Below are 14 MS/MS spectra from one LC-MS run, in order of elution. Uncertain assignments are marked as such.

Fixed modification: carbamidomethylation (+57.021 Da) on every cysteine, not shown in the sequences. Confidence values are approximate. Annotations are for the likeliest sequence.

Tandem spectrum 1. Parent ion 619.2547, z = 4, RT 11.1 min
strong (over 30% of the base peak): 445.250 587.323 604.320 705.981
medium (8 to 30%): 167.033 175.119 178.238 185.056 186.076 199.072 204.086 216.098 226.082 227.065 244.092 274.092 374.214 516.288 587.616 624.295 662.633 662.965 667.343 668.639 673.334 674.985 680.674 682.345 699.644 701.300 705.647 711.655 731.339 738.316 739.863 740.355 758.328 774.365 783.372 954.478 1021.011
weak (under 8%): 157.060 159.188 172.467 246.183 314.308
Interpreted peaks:
mz,ion
175.119,y1 +R
374.214,y3 +AQ
445.250,y4 +A
516.288,y5 +A
587.323,y6 +A
954.478,y9 +HTE
604.320,y11(2+) +PR
731.339,y13(2+) +S(+79.97)S
701.300,y19(3+)
244.092,b2 +NE
682.345,y13-H3PO4(2+)
739.863,y14-H3PO4(2+)
783.372,y15-H3PO4(2+)
226.082,b2-H2O
227.065,b2-NH3
216.098,a2
First choice: NEEDEGHSN(+0.98)S(+79.97)SPRHTEAAAAQR
Match confidence: 0.90
Modified residues: deamidation on N9 and phosphorylation on S10 | Formula: C93H145N34O44P | Bonds covered: 10 of 21 | Protein's organism: Mus musculus | Order not fixed by the main ion series: N1-E2, D4-N9, S10-S11, P12-R13, H14-E16, A20-Q21

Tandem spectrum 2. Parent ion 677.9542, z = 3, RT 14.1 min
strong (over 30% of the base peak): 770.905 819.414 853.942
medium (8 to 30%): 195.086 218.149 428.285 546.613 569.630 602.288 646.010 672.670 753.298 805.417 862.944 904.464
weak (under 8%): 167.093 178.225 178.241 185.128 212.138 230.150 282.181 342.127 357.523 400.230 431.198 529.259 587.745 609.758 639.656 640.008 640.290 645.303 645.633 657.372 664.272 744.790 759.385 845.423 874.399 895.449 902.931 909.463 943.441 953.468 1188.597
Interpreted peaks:
mz,ion
218.149,y2 +AK
428.285,y4 +PL
759.385,y7 +SED
664.272,y12(2+)
195.086,b2 +GH
943.441,y9-H3PO4
587.745,b11-H3PO4(2+)
753.298,b14-H3PO4(2+)
167.093,a2
First choice: GHKHEDGTQS(+79.97)DSEDPLAK via the M+1 peak
Match confidence: 0.65
Could also be: GHKHEDGT(+79.97)QSDSEDPLAK via the M+1 peak (prob. 0.25)
Localization is not certain.
Protein's organism: Mus musculus

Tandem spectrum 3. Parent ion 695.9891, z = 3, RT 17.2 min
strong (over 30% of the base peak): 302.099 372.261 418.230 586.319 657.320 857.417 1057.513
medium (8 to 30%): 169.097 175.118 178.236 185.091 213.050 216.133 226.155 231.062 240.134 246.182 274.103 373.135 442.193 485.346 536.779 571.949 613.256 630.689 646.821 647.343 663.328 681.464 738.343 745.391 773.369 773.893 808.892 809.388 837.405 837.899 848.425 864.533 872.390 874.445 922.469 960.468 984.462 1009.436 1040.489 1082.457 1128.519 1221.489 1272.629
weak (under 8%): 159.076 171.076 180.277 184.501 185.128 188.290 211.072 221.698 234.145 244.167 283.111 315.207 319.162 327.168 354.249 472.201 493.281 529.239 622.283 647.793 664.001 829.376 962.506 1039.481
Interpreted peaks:
mz,ion
234.145,y2 +SK
418.230,y4 +PS
586.319,y6 +PA
960.468,y10
1057.513,y11 +P
1272.629,y13 +SK
773.369,y16(2+) +ASD
808.892,y17(2+) +A
857.417,y18(2+) +P
231.062,b2 +(+27.99)-SD
302.099,b3 +A
373.135,b4 +A
216.133,y2-H2O
1040.489,y11-NH3
213.050,b2-H2O
274.103,a3
240.134,internal-AAP
327.168,internal-PAAS
442.193,internal-PAASD
472.201,internal-PSSAE
809.388,y17(2+) iso1
First choice: (+27.99)-SDAAPAASDSKPSSAEPAPSSK
Match confidence: 0.90
Modified residues: formylation on the N-terminus | Formula: C85H136N24O37 | Bonds covered: 11 of 21 | Protein's organism: Mus musculus | Order not fixed by the main ion series: S1-D2, A7-D9, S10-K11, S13-E16, P17-A18, P19-S20, S21-K22

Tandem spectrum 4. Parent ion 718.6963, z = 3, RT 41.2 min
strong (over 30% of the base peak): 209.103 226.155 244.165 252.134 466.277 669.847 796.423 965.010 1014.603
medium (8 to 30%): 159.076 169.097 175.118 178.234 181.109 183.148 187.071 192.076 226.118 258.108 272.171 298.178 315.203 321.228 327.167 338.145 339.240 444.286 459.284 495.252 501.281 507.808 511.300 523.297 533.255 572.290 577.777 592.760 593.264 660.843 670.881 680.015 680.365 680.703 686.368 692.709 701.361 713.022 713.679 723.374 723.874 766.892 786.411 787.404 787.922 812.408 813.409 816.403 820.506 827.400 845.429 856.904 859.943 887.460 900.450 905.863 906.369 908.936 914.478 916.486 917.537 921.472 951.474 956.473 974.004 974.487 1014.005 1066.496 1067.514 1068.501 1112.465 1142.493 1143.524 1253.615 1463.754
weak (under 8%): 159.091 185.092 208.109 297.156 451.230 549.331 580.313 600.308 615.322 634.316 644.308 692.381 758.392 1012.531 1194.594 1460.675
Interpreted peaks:
mz,ion
244.165,y2 +PK
315.203,y3 +A
501.281,y4 +W
786.411,y7 +GID
887.460,y8 +T
209.103,b2 +AH
338.145,b3 +E
451.230,b4 +L
226.118,b4(2+)
845.429,b7 +KEH
634.316,b11(2+)
827.400,b15(2+)
226.155,y2-H2O
298.178,y3-NH3
900.450,y16-NH3(2+)
181.109,a2
713.022,precursor-NH3(3+)
159.091,imm(W)
First choice: AHELKEHN(+0.98)GHITGIDWAPK
Match confidence: 0.90
Modified residues: deamidation on N8 | Formula: C96H144N28O29 | Bonds covered: 9 of 18 | Order not fixed by the main ion series: A1-H2, K5-H7, N8-I11, G13-D15, P18-K19

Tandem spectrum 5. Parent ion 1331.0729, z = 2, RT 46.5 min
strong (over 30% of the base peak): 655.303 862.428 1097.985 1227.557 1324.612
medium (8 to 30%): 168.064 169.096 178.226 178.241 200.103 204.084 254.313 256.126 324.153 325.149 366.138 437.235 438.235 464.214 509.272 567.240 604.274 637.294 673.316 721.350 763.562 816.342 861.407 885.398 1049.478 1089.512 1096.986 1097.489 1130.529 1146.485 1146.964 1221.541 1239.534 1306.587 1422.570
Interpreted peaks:
mz,ion
438.235,y4
509.272,y5 +A
721.350,y7 +PD
1422.570,y14
256.126,b3 +PGT
673.316,b8
885.398,b10 +PD
1239.534,b14
861.407,y9-H3PO4
1130.529,y12-H3PO4
1227.557,y13-H3PO4
1324.612,y14-H3PO4
325.149,b4-H2O
655.303,b8-H2O
1221.541,b14-H2O
169.096,internal-AP
464.214,internal-PPGPD
567.240,internal-PDGPEA
First choice: PGTSTAGTPDGPEAPPGPDAS(+79.97)PDASFGK
Match confidence: 0.90
Modified residues: phosphorylation on S21 | Formula: C110H166N29O46P | Bonds covered: 7 of 27 | Protein's organism: Mus musculus | Order not fixed by the main ion series: P1-T3, S4-T8, P9-D10, G11-A14, P15-S21, P22-D23, S25-K28

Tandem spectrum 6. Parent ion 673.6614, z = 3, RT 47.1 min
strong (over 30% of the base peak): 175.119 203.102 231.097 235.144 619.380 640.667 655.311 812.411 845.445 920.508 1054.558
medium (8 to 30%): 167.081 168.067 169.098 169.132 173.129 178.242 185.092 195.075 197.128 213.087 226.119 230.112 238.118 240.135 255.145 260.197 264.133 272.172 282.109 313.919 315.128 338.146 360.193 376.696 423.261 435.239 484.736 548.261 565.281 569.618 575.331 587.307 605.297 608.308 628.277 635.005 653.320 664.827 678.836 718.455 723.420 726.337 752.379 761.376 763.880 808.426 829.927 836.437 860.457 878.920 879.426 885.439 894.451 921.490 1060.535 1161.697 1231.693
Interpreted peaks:
mz,ion
260.197,y2 +LK
423.261,y3 +Y
619.380,y5 +PV
718.455,y6 +V
920.508,y8 +SD
1161.697,y10 +IK
829.927,y14(2+)
894.451,y15(2+) +E
231.097,b2 +TE
1231.693,y11-NH3
723.420,y13-H3PO4(2+)
845.445,y15-H3PO4(2+)
885.439,y15-H2O(2+)
213.087,b2-H2O
203.102,a2
640.667,precursor-H3PO4(3+)
360.193,internal-PVY
First choice: TEEDS(+79.97)KSIKSDVPVYLK via the M+1 peak
Match confidence: 0.50
Could also be: TEEDSKS(+79.97)IKSDVPVYLK via the M+1 peak (prob. 0.40)
Localization is not certain.
Protein's organism: Mus musculus

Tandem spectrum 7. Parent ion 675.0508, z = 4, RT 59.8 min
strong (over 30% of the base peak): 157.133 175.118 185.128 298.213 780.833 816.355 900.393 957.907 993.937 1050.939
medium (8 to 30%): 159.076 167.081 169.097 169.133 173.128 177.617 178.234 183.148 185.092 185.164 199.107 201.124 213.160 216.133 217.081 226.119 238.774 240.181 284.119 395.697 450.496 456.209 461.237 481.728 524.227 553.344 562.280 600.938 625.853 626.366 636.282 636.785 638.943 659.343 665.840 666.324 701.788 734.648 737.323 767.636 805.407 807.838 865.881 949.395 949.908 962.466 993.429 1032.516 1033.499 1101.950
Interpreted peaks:
mz,ion
175.118,y1 +R
481.728,y7(2+)
636.282,y10(2+) +HGD
701.788,y11(2+) +M
737.323,y12(2+) +A
780.833,y13(2+) +S
816.355,y14(2+) +A
865.881,y15(2+) +V
949.395,y16(2+) +S(+79.97)
185.128,b2 +LA
298.213,b3 +L
807.838,y14-NH3(2+)
900.393,y16-H3PO4(2+)
957.907,y17-H3PO4(2+)
993.429,y18-H3PO4(2+)
1050.939,y19-H3PO4(2+)
157.133,a2
159.076,internal-AS
173.128,internal-VT-CO
185.164,internal-LV-CO
201.124,internal-VT
213.160,internal-LV
217.081,internal-TD
636.785,y10(2+) iso1
993.937,y18-H3PO4(2+) iso1
First choice: LALVTDADS(+79.97)VASAMHGDSHDRYER via the M+1 peak
Match confidence: 0.99
Modified residues: phosphorylation on S9 | Formula: C108H171N34O43PS | Bonds covered: 11 of 23 | Protein's organism: Mus musculus | Order not fixed by the main ion series: L1-A2, V4-D8, H15-D17, S18-E23

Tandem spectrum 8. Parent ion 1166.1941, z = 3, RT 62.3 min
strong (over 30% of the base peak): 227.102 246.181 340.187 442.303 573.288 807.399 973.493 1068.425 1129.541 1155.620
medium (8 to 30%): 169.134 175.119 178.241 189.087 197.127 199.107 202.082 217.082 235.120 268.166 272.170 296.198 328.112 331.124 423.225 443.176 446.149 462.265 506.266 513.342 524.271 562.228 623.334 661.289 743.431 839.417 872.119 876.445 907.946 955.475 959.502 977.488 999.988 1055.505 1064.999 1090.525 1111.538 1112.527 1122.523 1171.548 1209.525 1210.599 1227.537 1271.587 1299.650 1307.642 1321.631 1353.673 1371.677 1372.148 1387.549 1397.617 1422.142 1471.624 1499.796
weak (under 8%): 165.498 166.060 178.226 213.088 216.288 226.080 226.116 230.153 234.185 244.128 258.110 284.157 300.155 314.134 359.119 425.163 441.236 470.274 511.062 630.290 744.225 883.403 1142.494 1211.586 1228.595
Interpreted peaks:
mz,ion
246.181,y2 +VK
442.303,y4 +PV
513.342,y5 +A
743.431,y7 +TE
959.502,y9 +SE
1155.620,y11 +PV
1371.677,y13 +SE
1499.796,y14 +K
907.946,y17(2+) +GEE
217.082,b2 +SE
314.134,b3 +P
443.176,b4 +E
1271.587,b12
1353.673,y13-H2O
999.988,y19-H3PO4(2+)
1171.548,y22-H3PO4(2+)
1422.142,y27-H3PO4(2+)
425.163,b4-H2O
839.417,b8-H2O
189.087,a2
268.166,internal-APV
296.198,internal-PVV
300.155,internal-VAE
340.187,internal-PEL
441.236,internal-PELT
First choice: SEPELTTVAEVDES(+79.97)N(+0.98)GEEKSEPVSETEAPVVK
Match confidence: 0.90
Modified residues: phosphorylation on S14 and deamidation on N15 | Formula: C143H231N34O65P | Bonds covered: 13 of 31 | Protein's organism: Mus musculus | Order not fixed by the main ion series: S1-E2, L5-D12, E13-N15, G16-E18, S20-E21, P22-V23, S24-E25, T26-E27, P29-V30, V31-K32

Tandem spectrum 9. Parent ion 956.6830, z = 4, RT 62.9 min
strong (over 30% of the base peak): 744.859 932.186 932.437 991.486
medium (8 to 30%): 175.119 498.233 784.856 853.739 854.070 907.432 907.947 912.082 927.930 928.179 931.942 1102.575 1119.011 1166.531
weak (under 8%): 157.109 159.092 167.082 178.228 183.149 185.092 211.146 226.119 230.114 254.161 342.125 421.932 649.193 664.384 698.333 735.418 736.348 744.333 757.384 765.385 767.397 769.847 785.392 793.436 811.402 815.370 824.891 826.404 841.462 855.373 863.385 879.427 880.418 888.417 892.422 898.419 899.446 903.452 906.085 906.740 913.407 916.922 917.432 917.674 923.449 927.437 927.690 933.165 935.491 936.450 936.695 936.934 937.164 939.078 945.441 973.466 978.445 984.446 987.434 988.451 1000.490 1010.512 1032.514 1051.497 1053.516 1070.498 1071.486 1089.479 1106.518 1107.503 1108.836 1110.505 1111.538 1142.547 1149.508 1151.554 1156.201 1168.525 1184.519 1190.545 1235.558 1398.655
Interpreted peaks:
mz,ion
175.119,y1 +R
765.385,y7
991.486,y9 +PE
1106.518,y10 +D
1235.558,y11 +E
744.859,y13(2+) +PR
254.161,b2 +RP
664.384,b6
1051.497,b9 +EEE
1166.531,b10 +D
863.385,b15(2+)
984.446,b17(2+) +LE
157.109,y1-H2O
973.466,y9-H2O
1089.479,y10-NH3
736.348,y13-NH3(2+)
879.427,y16-H3PO4(2+)
1000.490,y18-H3PO4(2+)
1149.508,b10-NH3
1119.011,b20-H3PO4(2+)
931.942,precursor-H3PO4(4+)
498.233,internal-PRED
932.186,precursor-H3PO4(4+) iso1
932.437,precursor-H3PO4(4+) iso2
First choice: RPLAPEEEEDAGCRDLESLS(+79.97)PREDPEMSTALSR via the M+1 peak
Match confidence: 0.85
Modified residues: phosphorylation on S20 | Formula: C152H249N46O63PS2 | Bonds covered: 12 of 32 | Protein's organism: Mus musculus | Order not fixed by the main ion series: R1-P2, L3-E6, A11-D15, L16-E17, S18-S20, P21-R22, P25-E26, M27-S32

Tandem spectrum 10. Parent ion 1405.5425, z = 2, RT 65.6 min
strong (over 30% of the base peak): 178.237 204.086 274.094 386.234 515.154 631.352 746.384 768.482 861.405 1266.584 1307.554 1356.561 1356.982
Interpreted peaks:
mz,ion
631.352,y5
746.384,y6 +D
861.405,y7 +D
1266.584,y10 +YEI
First choice: NTFTAWS(+79.97)EEDS(+79.97)DYEIDDRDVNK via the M+1 peak
Match confidence: 0.10
Could also be: NTFT(+79.97)AWSEEDS(+79.97)DYEIDDRDVNK via the M+1 peak (prob. 0.10); NT(+79.97)FTAWSEEDS(+79.97)DYEIDDRDVNK via the M+1 peak (prob. 0.10); NTFT(+79.97)AWS(+79.97)EEDSDYEIDDRDVNK via the M+1 peak (prob. 0.10)
Localization is not certain.

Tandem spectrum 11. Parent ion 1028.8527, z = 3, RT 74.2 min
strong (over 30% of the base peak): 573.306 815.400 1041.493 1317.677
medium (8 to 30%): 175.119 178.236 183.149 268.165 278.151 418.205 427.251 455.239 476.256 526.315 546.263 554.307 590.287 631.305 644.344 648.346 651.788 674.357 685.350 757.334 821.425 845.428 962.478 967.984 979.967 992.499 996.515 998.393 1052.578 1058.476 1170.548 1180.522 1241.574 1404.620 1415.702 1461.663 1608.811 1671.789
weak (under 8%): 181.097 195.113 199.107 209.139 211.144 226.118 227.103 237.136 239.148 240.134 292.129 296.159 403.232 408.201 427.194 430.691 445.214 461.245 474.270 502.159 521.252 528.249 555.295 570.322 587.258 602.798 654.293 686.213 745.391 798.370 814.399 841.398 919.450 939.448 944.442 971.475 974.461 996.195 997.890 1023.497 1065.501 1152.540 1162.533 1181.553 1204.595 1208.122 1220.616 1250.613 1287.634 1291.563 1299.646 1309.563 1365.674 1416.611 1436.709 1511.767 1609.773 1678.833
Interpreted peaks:
mz,ion
278.151,y2 +MK
476.256,y4 +PT
573.306,y5 +P
644.344,y6 +A
745.391,y7 +T
1052.578,y10 +PPL
570.322,b5
685.350,b6 +N(+0.98)
1065.501,b19(2+)
181.097,y3-H2O(2+)
555.295,y5-H2O
239.148,b2-H2O
240.134,b2-NH3
841.398,b8-H3PO4
528.249,b10-H3PO4(2+)
967.984,b18-H3PO4(2+)
996.195,precursor-H3PO4(3+)
First choice: KQELAN(+0.98)S(+79.97)SDVTLPDRPLSPPLTAPPTMK
Match confidence: 0.70
Could also be: KQELANSSDVTLPDRPLS(+79.97)PPLTAPPTMK via the M+1 peak (prob. 0.20)
Protein's organism: Mus musculus

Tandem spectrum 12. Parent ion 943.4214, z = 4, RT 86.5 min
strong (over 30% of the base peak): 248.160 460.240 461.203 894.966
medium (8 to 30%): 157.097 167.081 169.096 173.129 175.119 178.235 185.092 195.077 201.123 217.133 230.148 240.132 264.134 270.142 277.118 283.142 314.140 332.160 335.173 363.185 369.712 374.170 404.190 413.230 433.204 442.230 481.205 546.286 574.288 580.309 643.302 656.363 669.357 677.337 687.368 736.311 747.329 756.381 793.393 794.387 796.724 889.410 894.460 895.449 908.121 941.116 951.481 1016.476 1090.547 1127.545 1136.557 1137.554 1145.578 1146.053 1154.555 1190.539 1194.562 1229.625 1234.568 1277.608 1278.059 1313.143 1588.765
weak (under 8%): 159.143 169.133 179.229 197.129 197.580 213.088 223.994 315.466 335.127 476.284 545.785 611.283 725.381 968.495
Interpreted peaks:
mz,ion
248.160,y2 +TK
363.185,y3 +D
460.240,y4 +P
656.363,y6 +PV
1194.562,y22(2+)
185.092,b2 +SP
332.160,b3 +F
461.203,b4 +E
574.288,b5 +I
687.368,b6 +I
230.148,y2-H2O
442.230,y4-H2O
725.381,y7-H3PO4
1136.557,y11-H3PO4
1234.568,y23-NH3(2+)
167.081,b2-H2O
669.357,b6-H2O
756.381,b7-H3PO4
157.097,a2
433.204,a4
283.142,internal-PGQ
374.170,internal-PFE
First choice: SPFEIIS(+79.97)PPAS(+79.97)PPEMTGQRVPSAPGQES(+79.97)PVPDTK
Match confidence: 0.45
Could also be: SPFEIIS(+79.97)PPAS(+79.97)PPEMT(+79.97)GQRVPSAPGQESPVPDTK (prob. 0.15); SPFEIIS(+79.97)PPAS(+79.97)PPEMTGQRVPS(+79.97)APGQESPVPDTK (prob. 0.10); SPFEIISPPAS(+79.97)PPEMTGQRVPS(+79.97)APGQES(+79.97)PVPDTK (prob. 0.05)
Localization is not certain.

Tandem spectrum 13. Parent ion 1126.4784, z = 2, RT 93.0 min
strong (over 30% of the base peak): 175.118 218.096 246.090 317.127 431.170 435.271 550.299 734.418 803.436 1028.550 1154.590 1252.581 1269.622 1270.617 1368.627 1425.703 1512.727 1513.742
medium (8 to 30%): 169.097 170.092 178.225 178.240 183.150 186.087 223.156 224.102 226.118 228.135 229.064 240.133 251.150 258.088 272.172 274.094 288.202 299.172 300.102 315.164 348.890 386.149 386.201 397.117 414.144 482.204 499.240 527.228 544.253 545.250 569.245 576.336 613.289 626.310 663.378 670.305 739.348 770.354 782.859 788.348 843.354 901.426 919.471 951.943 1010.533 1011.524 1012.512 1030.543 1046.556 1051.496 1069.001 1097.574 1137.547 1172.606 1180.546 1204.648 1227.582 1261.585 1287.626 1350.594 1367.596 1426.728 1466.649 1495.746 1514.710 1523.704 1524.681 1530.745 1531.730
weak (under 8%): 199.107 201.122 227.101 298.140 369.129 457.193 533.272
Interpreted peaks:
mz,ion
175.118,y1 +R
288.202,y2 +I
435.271,y3 +F
550.299,y4 +D
663.378,y5 +L
734.418,y6 +A
901.426,y7 +S(+79.97)
246.090,b2 +NM
317.127,b3 +A
431.170,b4 +N
544.253,b5 +L
533.272,y4-NH3
803.436,y7-H3PO4
1028.550,y9-H3PO4
1252.581,y11-H3PO4
1367.596,y12-H3PO4
229.064,b2-NH3
300.102,b3-NH3
414.144,b4-NH3
527.228,b5-NH3
770.354,b8-NH3
218.096,a2
186.087,internal-AN
201.122,internal-LS
226.118,internal-PQ
228.135,internal-NL
299.172,internal-ANL
315.164,internal-NLS
386.201,internal-ANLS
First choice: NMANLSGVN(+0.98)GS(+79.97)PQS(+79.97)ALDFIR
Match confidence: 0.90
Modified residues: deamidation on N9, phosphorylation on S11 and phosphorylation on S14 | Formula: C88H144N26O37P2S | Bonds covered: 11 of 19 | Protein's organism: Mus musculus | Order not fixed by the main ion series: N1-M2, S6-Q13

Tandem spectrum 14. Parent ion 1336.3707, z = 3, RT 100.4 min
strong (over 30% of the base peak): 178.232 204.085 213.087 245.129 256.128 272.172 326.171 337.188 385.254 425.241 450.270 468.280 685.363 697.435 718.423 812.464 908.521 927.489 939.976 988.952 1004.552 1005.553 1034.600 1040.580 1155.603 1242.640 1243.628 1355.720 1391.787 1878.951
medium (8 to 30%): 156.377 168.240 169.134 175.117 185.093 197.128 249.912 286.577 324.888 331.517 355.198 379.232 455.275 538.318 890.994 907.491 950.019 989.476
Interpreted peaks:
mz,ion
175.117,y1 +R
272.172,y2 +P
385.254,y3 +L
697.435,y6 +AQI
812.464,y7 +D
927.489,y8 +D
1040.580,y9 +I
1155.603,y10 +D
1242.640,y11 +S
1355.720,y12 +L
988.952,y17(2+)
256.128,b3 +SAP
355.198,b4 +V
468.280,b5 +L
718.423,b7 +IH
1034.600,b10 +TSK
1391.787,b13 +PFL
908.521,b17(2+)
1878.951,y17-H3PO4
939.976,y17-H3PO4(2+)
337.188,b4-H2O
450.270,b5-H2O
169.134,internal-PV-CO
185.093,internal-PD-CO
197.128,internal-PV
213.087,internal-PD
245.129,internal-PF
326.171,internal-LPD
425.241,internal-PDIV
First choice: SAPVLIHTSKPFLPDIVLTPLS(+79.97)DELSDIDDAQILPR via the M+1 peak
Match confidence: 0.95
Modified residues: phosphorylation on S22 | Formula: C178H290N43O59P | Bonds covered: 18 of 35 | Protein's organism: Mus musculus | Order not fixed by the main ion series: S1-P3, I6-H7, T8-K10, P11-L13, P14-V17, L18-T19, P20-E24, A31-I33

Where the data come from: Species sampled: Mus musculus. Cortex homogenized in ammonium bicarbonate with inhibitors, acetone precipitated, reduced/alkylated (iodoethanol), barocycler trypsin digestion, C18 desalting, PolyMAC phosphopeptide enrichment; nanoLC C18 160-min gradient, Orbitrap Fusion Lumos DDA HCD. Experimental condition: strain: C57; material: sensorimotor cortex homogenate; treatment: alpha-synuclein preformed fibrils; time: 3 months post-injection; extract: phosphopeptide enrichment (PolyMAC). Digestion was done with trypsin. Mass spectrometer: Orbitrap Fusion Lumos. Fragmentation method: HCD.